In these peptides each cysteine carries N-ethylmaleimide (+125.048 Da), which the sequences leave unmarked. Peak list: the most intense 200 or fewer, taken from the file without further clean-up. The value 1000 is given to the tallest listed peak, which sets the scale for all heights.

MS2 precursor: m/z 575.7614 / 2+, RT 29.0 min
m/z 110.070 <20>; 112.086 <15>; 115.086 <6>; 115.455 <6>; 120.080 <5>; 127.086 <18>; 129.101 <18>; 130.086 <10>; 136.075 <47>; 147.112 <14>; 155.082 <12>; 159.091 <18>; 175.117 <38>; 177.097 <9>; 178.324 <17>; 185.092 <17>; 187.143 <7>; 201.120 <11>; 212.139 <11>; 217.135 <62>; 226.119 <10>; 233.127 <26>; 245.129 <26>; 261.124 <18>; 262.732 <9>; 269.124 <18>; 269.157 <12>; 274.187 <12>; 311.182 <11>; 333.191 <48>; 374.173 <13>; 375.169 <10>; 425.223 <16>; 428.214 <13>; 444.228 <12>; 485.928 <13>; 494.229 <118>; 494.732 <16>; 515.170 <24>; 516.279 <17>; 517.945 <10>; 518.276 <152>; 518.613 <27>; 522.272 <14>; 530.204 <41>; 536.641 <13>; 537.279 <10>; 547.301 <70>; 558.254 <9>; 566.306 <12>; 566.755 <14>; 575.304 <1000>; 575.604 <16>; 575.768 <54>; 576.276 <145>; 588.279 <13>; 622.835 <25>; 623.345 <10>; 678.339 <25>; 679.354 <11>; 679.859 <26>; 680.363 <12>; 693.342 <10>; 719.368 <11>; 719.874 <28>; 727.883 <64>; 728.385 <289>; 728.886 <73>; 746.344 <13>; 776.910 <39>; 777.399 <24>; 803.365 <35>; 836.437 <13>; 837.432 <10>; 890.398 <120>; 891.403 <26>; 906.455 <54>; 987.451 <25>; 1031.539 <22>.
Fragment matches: y1 +R (175.117); y4 +YSY (588.279); y6 +SA (746.344); y7 +G (803.365); y8 +S (890.398); y9 +P (987.451); y9^2 (494.229); b2 +YP (261.124); a2 (233.127); prec-18^2 (566.755); immonium R-17 (112.086); immonium Y (136.075); y9^2 isotope (494.732); y8 isotope (891.403)
Sequences that fit:
1) YPSGSAYSYR (prob. 99%)
PTMs: none; Chemical formula: C52H71N13O17; Calculated monoisotopic mass: 1149.5091 Da; Precursor error: -0.7 ppm; Matched intensity: 16%; Order not shown by the fragments: S5-A6, Y7-Y9

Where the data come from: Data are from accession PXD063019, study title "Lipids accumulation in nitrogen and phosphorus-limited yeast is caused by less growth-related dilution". Species in the dataset: Yarrowia lipolytica and Rhodotorula toruloides. Experimental condition: strain: IFO0880; material: cells; method: label-free data-dependent acquisition, Orbitrap Fusion Lumos. Peptides were generated by digestion with trypsin. Tandem mass spectra were obtained by HCD.